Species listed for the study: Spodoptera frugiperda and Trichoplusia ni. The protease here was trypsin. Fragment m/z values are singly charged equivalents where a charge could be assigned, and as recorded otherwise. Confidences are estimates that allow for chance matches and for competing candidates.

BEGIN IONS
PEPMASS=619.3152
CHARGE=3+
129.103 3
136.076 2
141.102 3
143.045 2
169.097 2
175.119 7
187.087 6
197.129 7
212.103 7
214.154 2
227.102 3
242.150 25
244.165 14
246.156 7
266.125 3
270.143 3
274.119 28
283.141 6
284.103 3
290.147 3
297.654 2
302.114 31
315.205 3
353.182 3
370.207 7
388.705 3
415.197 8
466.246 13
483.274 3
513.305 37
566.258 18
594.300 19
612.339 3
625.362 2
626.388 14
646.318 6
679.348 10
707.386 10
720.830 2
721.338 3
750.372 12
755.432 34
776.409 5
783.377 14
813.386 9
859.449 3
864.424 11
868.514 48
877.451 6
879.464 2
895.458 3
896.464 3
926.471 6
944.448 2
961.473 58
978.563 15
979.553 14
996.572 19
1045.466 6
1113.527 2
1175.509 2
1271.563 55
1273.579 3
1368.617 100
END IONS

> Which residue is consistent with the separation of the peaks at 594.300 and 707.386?
It works out to 113.086, which fits leucine or isoleucine (L/I) (residue mass 113.084).

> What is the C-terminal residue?
R (arginine).

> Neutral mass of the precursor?
1854.924 Da, obtained as 3 × (m/z − 1.00728).

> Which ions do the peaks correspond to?
175.119 y1 +R
290.147 y2 +D
566.258 y4 +FE
679.348 y5 +I
750.372 y6 +A
864.424 y7 +N
961.473 y8 +P
266.125 b2 +HQ
466.246 b4 +SL
594.300 b5 +Q
297.654 b5^2
707.386 b6 +L
895.458 b8 +ST
944.448 y8-NH3
776.409 b7-H2O
388.705 b7-H2O^2
877.451 b8-H2O
283.141 internal PNA
896.464 b8 M+1

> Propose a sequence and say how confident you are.
1. HQSLQLSTPNAIFEDR, probability 99%